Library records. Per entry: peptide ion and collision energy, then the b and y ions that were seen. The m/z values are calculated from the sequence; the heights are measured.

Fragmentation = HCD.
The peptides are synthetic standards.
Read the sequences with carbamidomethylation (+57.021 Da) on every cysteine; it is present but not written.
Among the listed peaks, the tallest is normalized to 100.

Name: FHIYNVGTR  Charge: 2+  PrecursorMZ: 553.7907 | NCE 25
```
(175.119 m/z, 1.7) "y1"
(276.167 m/z, 0.8) "y2"
(285.135 m/z, 100.0) "b2"
(333.188 m/z, 4.3) "y3"
(398.219 m/z, 36.6) "b3"
(432.257 m/z, 2.9) "y4"
(480.257 m/z, 55.6) "y8^2"
(546.299 m/z, 10.5) "y5"
(561.282 m/z, 3.2) "b4"
(675.325 m/z, 1.3) "b5"
(709.363 m/z, 54.4) "y6"
(774.393 m/z, 2.3) "b6"
(822.447 m/z, 90.2) "y7"
(831.415 m/z, 0.5) "b7"
(932.462 m/z, 0.5) "b8"
(959.506 m/z, 1.0) "y8"
```

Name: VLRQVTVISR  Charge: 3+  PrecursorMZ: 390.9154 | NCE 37
```
(175.119 m/z, 100.0) "y1"
(213.160 m/z, 6.4) "b2"
(249.163 m/z, 7.7) "b4^2"
(262.151 m/z, 35.9) "y2"
(369.261 m/z, 26.3) "b3"
(375.235 m/z, 51.4) "y3"
(474.303 m/z, 43.1) "y4"
(479.793 m/z, 6.4) "y8^2"
(497.319 m/z, 28.4) "b4"
(536.335 m/z, 13.1) "y9^2"
(575.351 m/z, 24.9) "y5"
(596.388 m/z, 9.9) "b5"
(697.436 m/z, 13.4) "b6"
```

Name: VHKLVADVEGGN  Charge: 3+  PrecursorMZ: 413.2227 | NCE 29
```
(133.061 m/z, 100.0) "y1"
(190.082 m/z, 13.3) "y2"
(237.135 m/z, 26.4) "b2"
(382.227 m/z, 37.7) "b7^2"
(431.761 m/z, 26.6) "b8^2"
(496.282 m/z, 17.9) "b9^2"
(524.793 m/z, 8.4) "b10^2"
(577.382 m/z, 9.4) "b5"
(648.419 m/z, 15.0) "b6"
(763.446 m/z, 19.0) "b7"
(862.515 m/z, 11.2) "b8"
```

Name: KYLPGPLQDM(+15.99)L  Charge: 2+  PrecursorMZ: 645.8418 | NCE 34
```
(132.102 m/z, 6.8) "y1"
(279.137 m/z, 20.6) "y2"
(292.166 m/z, 16.8) "b2"
(328.692 m/z, 2.8) "b6^2"
(385.234 m/z, 0.9) "b7^2"
(394.164 m/z, 10.4) "y3"
(405.250 m/z, 100.0) "b3"
(449.263 m/z, 1.3) "b8^2"
(502.302 m/z, 5.9) "b4"
(506.777 m/z, 2.6) "b9^2"
(522.223 m/z, 5.6) "y4"
(559.324 m/z, 16.2) "b5"
(580.294 m/z, 3.3) "b10^2"
(635.307 m/z, 1.3) "y5"
(656.377 m/z, 2.3) "b6"
(732.360 m/z, 13.6) "y6"
(769.461 m/z, 13.6) "b7"
(789.381 m/z, 6.9) "y7"
(886.434 m/z, 60.6) "y8"
(897.519 m/z, 9.5) "b8"
(999.518 m/z, 3.0) "y9"
(1012.546 m/z, 16.9) "b9"
(1159.582 m/z, 2.0) "b10"
```

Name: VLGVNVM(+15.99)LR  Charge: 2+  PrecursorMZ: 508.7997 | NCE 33
```
(175.119 m/z, 6.8) "y1"
(213.160 m/z, 34.8) "b2"
(270.181 m/z, 24.6) "b3"
(288.203 m/z, 3.8) "y2"
(324.679 m/z, 1.8) "y5^2"
(369.250 m/z, 1.9) "b4"
(374.213 m/z, 2.7) "y6^2"
(402.723 m/z, 0.4) "y7^2"
(435.238 m/z, 9.9) "y3"
(459.266 m/z, 7.1) "y8^2"
(483.293 m/z, 1.1) "b5"
(534.307 m/z, 9.3) "y4"
(582.361 m/z, 0.3) "b6"
(648.350 m/z, 41.9) "y5"
(747.418 m/z, 8.1) "y6"
(804.440 m/z, 100.0) "y7"
(917.524 m/z, 10.0) "y8"
```

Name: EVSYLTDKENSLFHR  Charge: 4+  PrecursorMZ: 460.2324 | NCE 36
```
(175.119 m/z, 100.0) "y1"
(312.178 m/z, 31.1) "y2"
(459.246 m/z, 93.7) "y3"
(515.775 m/z, 36.5) "y8^2"
(572.330 m/z, 28.6) "y4"
(573.289 m/z, 24.4) "y9^2"
(623.812 m/z, 41.0) "y10^2"
(659.362 m/z, 31.9) "y5"
(680.354 m/z, 18.9) "y11^2"
(773.405 m/z, 71.2) "y6"
(902.448 m/z, 64.2) "y7"
(1030.543 m/z, 15.6) "y8"
(1145.570 m/z, 15.0) "y9"
```

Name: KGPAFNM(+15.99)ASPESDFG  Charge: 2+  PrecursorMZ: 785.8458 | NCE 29
```
(186.124 m/z, 1.8) "b2"
(223.108 m/z, 40.9) "y2"
(338.135 m/z, 3.2) "y3"
(354.214 m/z, 4.6) "b4"
(381.684 m/z, 3.6) "b7^2"
(417.202 m/z, 2.7) "b8^2"
(425.167 m/z, 4.2) "y4"
(460.718 m/z, 8.5) "b9^2"
(501.282 m/z, 8.6) "b5"
(509.245 m/z, 3.2) "b10^2"
(554.209 m/z, 0.6) "y5"
(573.766 m/z, 7.3) "b11^2"
(615.325 m/z, 3.8) "b6"
(617.282 m/z, 2.1) "b12^2"
(651.262 m/z, 37.3) "y6"
(674.796 m/z, 8.5) "b13^2"
(738.294 m/z, 4.8) "y7"
(748.330 m/z, 2.8) "b14^2"
(762.360 m/z, 5.7) "b7"
(833.397 m/z, 18.9) "b8"
(920.429 m/z, 100.0) "b9"
(1017.482 m/z, 0.8) "b10"
(1070.410 m/z, 0.8) "y10"
(1146.525 m/z, 15.6) "b11"
(1233.557 m/z, 5.9) "b12"
(1348.584 m/z, 29.5) "b13"
```

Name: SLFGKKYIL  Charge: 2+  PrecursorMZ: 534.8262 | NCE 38
```
(132.102 m/z, 39.2) "y1"
(201.123 m/z, 100.0) "b2"
(245.186 m/z, 16.5) "y2"
(348.192 m/z, 7.3) "b3"
(361.234 m/z, 5.9) "y6^2"
(412.737 m/z, 3.3) "b7^2"
(434.768 m/z, 37.0) "y7^2"
(491.310 m/z, 4.9) "y8^2"
(536.344 m/z, 32.9) "y4"
(661.403 m/z, 13.3) "b6"
(664.439 m/z, 13.1) "y5"
(721.461 m/z, 38.8) "y6"
(824.466 m/z, 34.9) "b7"
(868.529 m/z, 30.5) "y7"
(937.551 m/z, 6.2) "b8"
```

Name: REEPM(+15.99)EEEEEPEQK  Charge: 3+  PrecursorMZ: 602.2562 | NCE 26
```
(147.113 m/z, 9.9) "y1"
(251.137 m/z, 14.1) "y4^2"
(256.627 m/z, 8.0) "b4^2"
(275.171 m/z, 12.5) "y2"
(286.151 m/z, 5.8) "b2"
(315.658 m/z, 0.4) "y5^2"
(330.145 m/z, 33.6) "b5^2"
(380.180 m/z, 1.8) "y6^2"
(394.666 m/z, 32.2) "b6^2"
(404.214 m/z, 3.5) "y3"
(415.194 m/z, 89.1) "b3"
(444.701 m/z, 2.7) "y7^2"
(459.187 m/z, 20.3) "b7^2"
(501.267 m/z, 100.0) "y4"
(509.222 m/z, 2.0) "y8^2"
(512.246 m/z, 23.9) "b4"
(523.708 m/z, 14.7) "b8^2"
(573.743 m/z, 0.5) "y9^2"
(588.230 m/z, 10.1) "b9^2"
(630.309 m/z, 30.4) "y5"
(652.751 m/z, 7.8) "b10^2"
(659.282 m/z, 68.8) "b5"
(695.788 m/z, 11.9) "y11^2"
(701.277 m/z, 0.5) "b11^2"
(759.352 m/z, 55.1) "y6"
(788.324 m/z, 54.9) "b6"
(829.828 m/z, 0.8) "b13^2"
(888.395 m/z, 68.6) "y7"
(917.367 m/z, 29.4) "b7"
(1017.437 m/z, 20.7) "y8"
(1046.410 m/z, 13.9) "b8"
(1146.480 m/z, 14.6) "y9"
(1175.452 m/z, 8.1) "b9"
(1304.495 m/z, 7.1) "b10"
```

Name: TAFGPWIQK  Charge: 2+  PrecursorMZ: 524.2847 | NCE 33
```
(147.113 m/z, 22.1) "y1"
(173.092 m/z, 100.0) "b2"
(275.171 m/z, 29.2) "y2"
(320.160 m/z, 5.7) "b3"
(336.197 m/z, 58.2) "y5^2"
(364.708 m/z, 9.0) "y6^2"
(377.182 m/z, 3.0) "b4"
(388.255 m/z, 34.9) "y3"
(438.242 m/z, 8.6) "y7^2"
(574.335 m/z, 20.0) "y4"
(660.314 m/z, 1.2) "b6"
(671.388 m/z, 58.5) "y5"
(728.409 m/z, 97.5) "y6"
(773.398 m/z, 0.7) "b7"
(875.477 m/z, 85.0) "y7"
(946.515 m/z, 8.0) "y8"
```

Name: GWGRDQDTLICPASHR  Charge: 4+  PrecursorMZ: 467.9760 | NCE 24
```
(175.119 m/z, 4.3) "y1"
(244.108 m/z, 32.9) "b2"
(280.810 m/z, 0.9) "y7^3"
(284.154 m/z, 21.9) "y5^2"
(286.632 m/z, 0.8) "b5^2"
(312.178 m/z, 1.9) "y2"
(318.504 m/z, 0.9) "y8^3"
(350.662 m/z, 1.4) "b6^2"
(352.187 m/z, 1.9) "y9^3"
(364.169 m/z, 32.4) "y6^2"
(399.210 m/z, 15.3) "y3"
(408.175 m/z, 4.0) "b7^2"
(420.711 m/z, 16.1) "y7^2"
(433.215 m/z, 0.9) "y11^3"
(457.231 m/z, 2.1) "b4"
(458.699 m/z, 7.9) "b8^2"
(470.247 m/z, 6.2) "y4"
(477.253 m/z, 14.9) "y8^2"
(515.241 m/z, 10.5) "b9^2"
(523.591 m/z, 2.0) "y13^3"
(527.777 m/z, 10.0) "y9^2"
(542.599 m/z, 98.9) "y14^3"
(567.300 m/z, 100.0) "y5"
(585.290 m/z, 7.4) "y10^2"
(604.625 m/z, 0.9) "y15^3"
(651.798 m/z, 3.6) "b11^2"
(700.316 m/z, 1.9) "b6"
(700.325 m/z, 1.9) "b12^2"
(706.833 m/z, 1.1) "y12^2"
(727.330 m/z, 32.8) "y6"
(815.343 m/z, 4.4) "b7"
(840.414 m/z, 7.5) "y7"
(916.391 m/z, 4.6) "b8"
(1029.475 m/z, 5.6) "b9"
(1142.559 m/z, 1.3) "b10"
```

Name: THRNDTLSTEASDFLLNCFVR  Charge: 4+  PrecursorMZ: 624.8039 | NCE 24
```
(175.119 m/z, 12.0) "y1"
(274.187 m/z, 3.3) "y2"
(291.147 m/z, 2.2) "y4^2"
(348.168 m/z, 9.0) "y5^2"
(363.170 m/z, 2.1) "b6^2"
(404.710 m/z, 14.0) "y6^2"
(419.712 m/z, 2.6) "b7^2"
(421.256 m/z, 8.6) "y3"
(461.252 m/z, 5.2) "y7^2"
(463.228 m/z, 2.7) "b8^2"
(563.601 m/z, 2.4) "b15^3"
(578.273 m/z, 9.4) "b10^2"
(581.286 m/z, 17.5) "y4"
(592.300 m/z, 2.1) "y9^2"
(613.792 m/z, 15.1) "b11^2"
(657.308 m/z, 5.5) "b12^2"
(692.653 m/z, 2.6) "b18^3"
(695.329 m/z, 65.0) "y5"
(714.821 m/z, 100.0) "b13^2"
(788.355 m/z, 84.6) "b14^2"
(808.413 m/z, 45.7) "y6"
(838.417 m/z, 3.9) "b7"
(844.897 m/z, 42.3) "b15^2"
(901.439 m/z, 3.9) "b16^2"
(921.497 m/z, 7.6) "y7"
```